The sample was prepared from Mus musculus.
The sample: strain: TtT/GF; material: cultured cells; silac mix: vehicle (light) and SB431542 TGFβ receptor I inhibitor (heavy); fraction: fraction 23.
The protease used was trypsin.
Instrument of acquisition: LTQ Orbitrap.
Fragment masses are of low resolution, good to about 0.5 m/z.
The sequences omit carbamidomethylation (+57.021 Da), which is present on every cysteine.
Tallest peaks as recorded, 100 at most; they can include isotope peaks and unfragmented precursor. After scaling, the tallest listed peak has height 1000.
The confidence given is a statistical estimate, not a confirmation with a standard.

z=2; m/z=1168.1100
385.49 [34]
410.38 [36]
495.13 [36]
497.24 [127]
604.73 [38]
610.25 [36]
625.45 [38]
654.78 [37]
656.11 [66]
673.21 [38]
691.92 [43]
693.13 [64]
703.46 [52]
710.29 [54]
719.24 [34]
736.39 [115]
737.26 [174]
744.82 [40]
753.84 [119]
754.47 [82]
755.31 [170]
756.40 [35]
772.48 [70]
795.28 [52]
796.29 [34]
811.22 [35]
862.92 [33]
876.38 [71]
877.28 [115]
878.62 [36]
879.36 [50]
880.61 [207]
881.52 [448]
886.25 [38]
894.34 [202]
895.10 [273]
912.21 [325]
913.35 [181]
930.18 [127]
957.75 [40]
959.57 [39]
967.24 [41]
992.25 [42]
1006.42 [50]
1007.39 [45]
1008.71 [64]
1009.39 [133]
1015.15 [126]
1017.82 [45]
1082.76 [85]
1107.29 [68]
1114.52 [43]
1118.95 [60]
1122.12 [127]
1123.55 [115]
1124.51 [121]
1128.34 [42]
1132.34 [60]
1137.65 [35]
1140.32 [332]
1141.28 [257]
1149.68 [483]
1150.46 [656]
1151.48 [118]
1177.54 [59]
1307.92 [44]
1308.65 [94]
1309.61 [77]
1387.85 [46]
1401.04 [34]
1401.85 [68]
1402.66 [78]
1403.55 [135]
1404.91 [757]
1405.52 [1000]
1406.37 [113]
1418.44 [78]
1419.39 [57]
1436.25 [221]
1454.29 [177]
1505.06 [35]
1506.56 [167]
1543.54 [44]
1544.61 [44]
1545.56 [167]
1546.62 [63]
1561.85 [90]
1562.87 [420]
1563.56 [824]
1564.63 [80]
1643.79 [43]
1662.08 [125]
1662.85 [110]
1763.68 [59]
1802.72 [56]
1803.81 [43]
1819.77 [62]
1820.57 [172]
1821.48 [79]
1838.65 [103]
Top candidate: WTNLGTVGTPMPAQPSTVSSGLK[Label:13C(6)]
Match probability: 99%
Calculated mass: 2334.1985 Da; Precursor mass error: +3.0 ppm; Backbone bonds with an ion: 10 of 22; Source protein: Amyloid beta A4 precursor protein-binding family B member 1-interacting protein (Apbb1ip, Q8R5A3); Protein's organism: Mus musculus; Precursor neutral mass: 2334.205 Da
Annotation: 497.24 y5; 881.52 y9; 1009.39 y10; 1177.54 y12; 1308.65 y13; 1405.52 y14; 1506.56 y15; 753.84 y15++; 1563.56 y16; 1763.68 y18; 673.21 b6; 930.18 b9; 1454.29 b14; 1838.65 b18; 992.25 y10-NH3; 1545.56 y16-H2O; 1802.72 y19-H2O; 656.11 b6-NH3; 755.31 b7-NH3; 811.22 b8-H2O; 912.21 b9-H2O; 1140.32 b11-H2O; 1820.57 y19 or b18-H2O; 756.40 b7-NH3 13C; 1141.28 b11-H2O 13C; 1309.61 y13 13C; 1406.37 y14 13C; 1564.63 y16 13C